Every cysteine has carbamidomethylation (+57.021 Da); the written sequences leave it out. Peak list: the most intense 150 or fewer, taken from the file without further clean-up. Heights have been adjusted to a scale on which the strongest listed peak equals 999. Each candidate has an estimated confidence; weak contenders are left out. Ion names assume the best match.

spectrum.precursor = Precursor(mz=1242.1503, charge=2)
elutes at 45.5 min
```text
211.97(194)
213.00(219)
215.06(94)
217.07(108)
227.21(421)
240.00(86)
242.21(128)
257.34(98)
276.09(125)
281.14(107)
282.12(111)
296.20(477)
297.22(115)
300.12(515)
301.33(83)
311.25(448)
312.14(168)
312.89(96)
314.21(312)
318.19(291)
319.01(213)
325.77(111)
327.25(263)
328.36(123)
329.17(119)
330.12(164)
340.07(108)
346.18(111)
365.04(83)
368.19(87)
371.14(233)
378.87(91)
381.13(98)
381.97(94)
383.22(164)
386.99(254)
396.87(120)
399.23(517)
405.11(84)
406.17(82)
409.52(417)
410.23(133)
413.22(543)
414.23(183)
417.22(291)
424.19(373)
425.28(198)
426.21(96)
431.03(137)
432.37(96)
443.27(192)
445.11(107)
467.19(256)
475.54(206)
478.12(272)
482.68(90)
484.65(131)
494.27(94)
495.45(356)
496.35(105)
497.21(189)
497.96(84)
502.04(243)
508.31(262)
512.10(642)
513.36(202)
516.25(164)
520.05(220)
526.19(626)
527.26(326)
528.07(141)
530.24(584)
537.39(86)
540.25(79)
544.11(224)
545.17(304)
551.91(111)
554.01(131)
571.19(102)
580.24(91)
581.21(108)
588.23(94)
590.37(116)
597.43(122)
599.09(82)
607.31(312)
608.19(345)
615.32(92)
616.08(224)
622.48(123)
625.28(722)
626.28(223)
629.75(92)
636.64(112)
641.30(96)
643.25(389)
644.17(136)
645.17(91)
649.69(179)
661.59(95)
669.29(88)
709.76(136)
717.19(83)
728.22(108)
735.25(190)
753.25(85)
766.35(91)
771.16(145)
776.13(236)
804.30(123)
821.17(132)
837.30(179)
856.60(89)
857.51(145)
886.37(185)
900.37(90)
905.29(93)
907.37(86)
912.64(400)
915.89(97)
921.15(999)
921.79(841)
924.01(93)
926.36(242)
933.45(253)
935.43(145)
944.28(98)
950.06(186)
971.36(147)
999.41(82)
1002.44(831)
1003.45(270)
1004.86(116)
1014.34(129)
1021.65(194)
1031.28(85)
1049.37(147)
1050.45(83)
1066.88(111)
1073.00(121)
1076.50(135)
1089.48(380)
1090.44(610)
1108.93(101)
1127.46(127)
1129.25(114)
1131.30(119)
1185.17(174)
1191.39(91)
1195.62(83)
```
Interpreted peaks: 227.21 is b2, 276.09 is y2, 296.20 is b3-18, 314.21 is b3, 405.11 is y3, 443.27 is b4, 516.25 is a5, 526.19 is b5-18, 615.32 is a6, 625.28 is b6-18, 626.28 is b6-18+i, 643.25 is b6, 644.17 is b6+i, 921.15 is y17(2+), 1002.44 is y8, 1003.45 is y8+i, 1089.48 is y9
Top candidate: LLSETVPNVIAGSISPEKQDEEK (99%)
Molecular formula: C107H179N27O40; Calculated monoisotopic mass: 2482.2803 Da; Error: +2.3 ppm; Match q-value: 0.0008; Species: Bacillus subtilis; Residues whose order the peaks leave open: T5-V6, P7-I14, P16-D20, E22-K23

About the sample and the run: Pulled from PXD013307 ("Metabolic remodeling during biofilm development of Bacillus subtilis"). Derived from Bacillus subtilis subsp. subtilis NCIB 3610 = ATCC 6051 = DSM 10. The sample: strain: NCIB 3610; material: pellicle biofilm cells; time: 32 h. The digestion used trypsin. Which fragmentation method? HCD. Fragment masses are of low resolution, good to about 0.5 m/z.